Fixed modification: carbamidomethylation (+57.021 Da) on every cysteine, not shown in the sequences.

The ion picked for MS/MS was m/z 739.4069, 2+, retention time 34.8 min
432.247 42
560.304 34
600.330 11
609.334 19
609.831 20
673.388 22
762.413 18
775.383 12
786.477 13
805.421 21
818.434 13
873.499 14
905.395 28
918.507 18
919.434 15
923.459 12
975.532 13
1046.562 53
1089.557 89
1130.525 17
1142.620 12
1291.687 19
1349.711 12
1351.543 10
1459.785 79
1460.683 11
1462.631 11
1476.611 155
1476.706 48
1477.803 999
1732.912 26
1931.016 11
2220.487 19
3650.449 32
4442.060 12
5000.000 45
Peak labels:
432.247	y4
560.304	y6
673.388	y7
873.499	y9
1349.711	y14
805.421	b8
918.507	b9
975.532	b10
1046.562	b11
1477.803	precursor
Leading candidate: KGQGSFTVLGAPTSK
Probability: 90%
Modified residues: none
Calculated mass: 1476.7936 Da
Precursor error: +3.8 ppm
Bond coverage: 6 of 14
Neutral mass: 1476.799 Da
Order not shown by the fragments: G2-F6, T7-V8, P12-K15

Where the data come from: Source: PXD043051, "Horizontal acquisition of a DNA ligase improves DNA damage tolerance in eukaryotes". Sample from Adineta vaga. Sample details: material: whole animal soluble protein extract. Peptides were generated by digestion with trypsin. Instrument = timsTOF Pro.